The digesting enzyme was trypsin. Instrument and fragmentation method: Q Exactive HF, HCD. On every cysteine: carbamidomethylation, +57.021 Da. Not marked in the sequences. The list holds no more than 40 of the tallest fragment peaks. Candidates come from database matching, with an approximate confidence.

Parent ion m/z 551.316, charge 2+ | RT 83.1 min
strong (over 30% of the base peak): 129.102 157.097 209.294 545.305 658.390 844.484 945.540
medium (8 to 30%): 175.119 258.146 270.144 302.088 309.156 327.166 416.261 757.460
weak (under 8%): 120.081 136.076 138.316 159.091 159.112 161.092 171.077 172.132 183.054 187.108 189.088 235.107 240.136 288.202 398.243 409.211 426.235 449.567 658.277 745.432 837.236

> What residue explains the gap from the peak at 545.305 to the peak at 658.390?
Gap: 113.085 | Match: leucine or isoleucine (L/I) | Residue mass: 113.084

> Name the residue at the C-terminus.
That is arginine (R).

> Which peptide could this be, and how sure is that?
GVTSVLEQLR, 99%

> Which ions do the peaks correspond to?
a2+: 129.102
b2+: 157.097
int(SV-CO): 159.112
int(TS-CO): 161.092
int(TS-H2O): 171.077
y1+: 175.119
int(SV): 187.108
int(TS): 189.088
b3-H2O+: 240.136
b3+: 258.146
y2+: 288.202
b4-H2O+: 327.166
y3+: 416.261
b5-H2O+: 426.235
y4+: 545.305
y5+: 658.390
y6+: 757.460
y7+: 844.484
y8+: 945.540